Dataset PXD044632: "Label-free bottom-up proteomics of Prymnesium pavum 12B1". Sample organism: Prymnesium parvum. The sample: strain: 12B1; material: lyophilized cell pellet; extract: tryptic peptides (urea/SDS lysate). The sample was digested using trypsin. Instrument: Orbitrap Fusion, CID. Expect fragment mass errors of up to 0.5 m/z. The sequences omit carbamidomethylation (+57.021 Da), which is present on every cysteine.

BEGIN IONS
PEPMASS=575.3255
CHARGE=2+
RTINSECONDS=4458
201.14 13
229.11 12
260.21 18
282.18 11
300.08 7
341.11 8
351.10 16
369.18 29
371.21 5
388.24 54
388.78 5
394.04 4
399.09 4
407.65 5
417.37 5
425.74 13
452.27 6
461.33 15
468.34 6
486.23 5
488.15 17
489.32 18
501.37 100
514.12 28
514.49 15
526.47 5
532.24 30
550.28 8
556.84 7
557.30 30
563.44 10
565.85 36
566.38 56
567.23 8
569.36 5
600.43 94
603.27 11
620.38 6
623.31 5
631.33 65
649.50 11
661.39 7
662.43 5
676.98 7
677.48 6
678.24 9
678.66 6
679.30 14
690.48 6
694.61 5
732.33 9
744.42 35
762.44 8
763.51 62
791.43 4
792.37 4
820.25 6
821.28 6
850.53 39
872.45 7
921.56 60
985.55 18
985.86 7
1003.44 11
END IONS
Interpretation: EVASYVIQIK
ID confidence: very high, 99%
Mods: none | Chemical formula: C53H88N12O16 | Precursor error: -6.7 ppm | Backbone bonds with an ion: 8 of 9 | Protein match: CSC1/OSCA1-like cytosolic domain-containing protein (AB1Y20_003028, A0AB34JCF5) | Protein's organism: Prymnesium parvum | Order not fixed by the main ion series: E1-V2
Matched peaks: 260.21 [y2+], 388.24 [y3+], 501.37 [y4+], 600.43 [y5+], 763.51 [y6+], 850.53 [y7+], 425.74 [y7++], 921.56 [y8+], 461.33 [y8++], 229.11 [b2+], 300.08 [b3+], 550.28 [b5+], 762.44 [b7+], 1003.44 [b9+], 371.21 [y3-NH3+], 282.18 [b3-H2O+], 369.18 [b4-H2O+], 532.24 [b5-H2O+], 631.33 [b6-H2O+], 744.42 [b7-H2O+], 872.45 [b8-H2O+], 985.55 [b9-H2O+], 201.14 [a2+], 566.38 [precursor-H2O++]